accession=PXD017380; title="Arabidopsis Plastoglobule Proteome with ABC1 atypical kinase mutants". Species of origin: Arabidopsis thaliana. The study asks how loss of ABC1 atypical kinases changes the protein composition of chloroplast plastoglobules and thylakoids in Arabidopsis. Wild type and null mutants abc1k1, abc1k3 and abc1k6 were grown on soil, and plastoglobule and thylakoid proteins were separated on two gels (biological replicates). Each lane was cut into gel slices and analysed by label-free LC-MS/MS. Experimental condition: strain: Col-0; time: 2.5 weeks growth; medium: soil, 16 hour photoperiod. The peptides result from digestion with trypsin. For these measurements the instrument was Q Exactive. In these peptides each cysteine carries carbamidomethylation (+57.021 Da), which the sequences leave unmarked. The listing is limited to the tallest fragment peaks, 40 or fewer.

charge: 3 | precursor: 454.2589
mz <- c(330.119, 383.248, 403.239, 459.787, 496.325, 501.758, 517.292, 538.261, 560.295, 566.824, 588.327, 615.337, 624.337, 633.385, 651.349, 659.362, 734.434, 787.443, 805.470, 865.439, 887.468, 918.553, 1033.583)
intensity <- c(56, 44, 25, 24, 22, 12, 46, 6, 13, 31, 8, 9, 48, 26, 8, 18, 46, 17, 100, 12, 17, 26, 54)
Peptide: IDVDIATHIHVK [0.99]
Modifications: none; Molecular formula: C61H101N17O18; Calculated monoisotopic mass: 1359.7510 Da; Error: +2.8 ppm; Share of listed intensity explained: 70%; Backbone bonds with an ion: 8 of 11
Matched peaks:
y7 2+	403.239
y8 2+	459.787
y4	496.325
y9 2+	517.292
y10 2+	566.824
y11-H2O 2+	615.337
y11 2+	624.337
y5	633.385
y6	734.434
y7	805.470
b8	865.439
y8	918.553
y9	1033.583